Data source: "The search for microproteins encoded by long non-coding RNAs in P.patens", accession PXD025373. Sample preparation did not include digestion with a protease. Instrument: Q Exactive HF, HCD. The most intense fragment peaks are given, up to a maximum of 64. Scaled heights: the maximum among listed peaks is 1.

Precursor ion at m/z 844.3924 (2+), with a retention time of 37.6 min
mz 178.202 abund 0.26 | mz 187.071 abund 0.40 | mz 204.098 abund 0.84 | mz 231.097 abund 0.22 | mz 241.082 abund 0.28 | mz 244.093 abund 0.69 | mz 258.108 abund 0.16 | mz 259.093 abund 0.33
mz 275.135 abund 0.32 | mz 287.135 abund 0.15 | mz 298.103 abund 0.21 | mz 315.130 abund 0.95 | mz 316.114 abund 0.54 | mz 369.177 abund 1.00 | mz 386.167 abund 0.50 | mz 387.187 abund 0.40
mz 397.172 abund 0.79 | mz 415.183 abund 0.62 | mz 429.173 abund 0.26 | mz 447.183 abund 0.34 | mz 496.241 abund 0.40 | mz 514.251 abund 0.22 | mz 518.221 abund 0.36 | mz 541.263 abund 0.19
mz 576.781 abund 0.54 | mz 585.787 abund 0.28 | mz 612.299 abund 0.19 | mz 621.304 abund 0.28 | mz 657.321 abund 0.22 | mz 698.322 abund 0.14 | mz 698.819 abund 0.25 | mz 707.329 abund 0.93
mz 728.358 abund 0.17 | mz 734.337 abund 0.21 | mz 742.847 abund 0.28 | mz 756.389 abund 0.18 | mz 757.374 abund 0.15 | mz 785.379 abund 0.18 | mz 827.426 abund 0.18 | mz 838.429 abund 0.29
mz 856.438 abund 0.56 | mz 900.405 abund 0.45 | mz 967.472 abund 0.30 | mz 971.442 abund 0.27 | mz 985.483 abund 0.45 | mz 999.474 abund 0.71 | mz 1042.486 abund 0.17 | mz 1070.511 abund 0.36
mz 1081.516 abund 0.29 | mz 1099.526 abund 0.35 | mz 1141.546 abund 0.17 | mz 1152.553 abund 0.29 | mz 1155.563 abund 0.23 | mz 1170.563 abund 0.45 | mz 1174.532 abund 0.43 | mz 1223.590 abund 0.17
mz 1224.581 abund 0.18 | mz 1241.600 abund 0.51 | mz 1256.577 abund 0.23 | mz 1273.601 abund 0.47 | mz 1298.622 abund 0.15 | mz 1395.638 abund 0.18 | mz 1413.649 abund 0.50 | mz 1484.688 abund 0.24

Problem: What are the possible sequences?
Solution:
1) EEGVVDKVENAAGDAAN - very strong, 99%

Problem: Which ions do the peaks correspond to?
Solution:
- y(2), 204.10
- y(3), 275.14
- y(5), 447.18
- y(6), 518.22
- y(12), 1174.53
- y(13), 1273.60
- b(2), 259.09
- b(3), 316.11
- b(4), 415.18
- b(5), 514.25
- b(7), 757.37
- b(8), 856.44
- b(9), 985.48
- b(10), 1099.53
- b(11), 1170.56
- b(11)^2, 585.79
- b(12), 1241.60
- b(12)^2, 621.30
- b(13), 1298.62
- b(14), 1413.65
- b(14)^2, 707.33
- b(15), 1484.69
- b(15)^2, 742.85
- y(2)-17, 187.07
- y(3)-17, 258.11
- y(5)-18, 429.17
- y(11)-17, 1042.49
- y(13)-17, 1256.58
- b(2)-18, 241.08
- b(3)-18, 298.10
- b(4)-18, 397.17
- b(5)-18, 496.24
- b(8)-18, 838.43
- b(9)-18, 967.47
- b(10)-18, 1081.52
- b(10)-18^2, 541.26
- b(11)-18, 1152.55
- b(11)-18^2, 576.78
- b(12)-18, 1223.59
- b(12)-17, 1224.58
- b(12)-18^2, 612.30
- b(14)-18, 1395.64
- b(14)-18^2, 698.32
- b(14)-17^2, 698.82
- b(15)-17^2, 734.34
- a(2), 231.10
- a(4), 387.19
- int(EN), 244.09
- int(ENA), 315.13
- int(ENAA), 386.17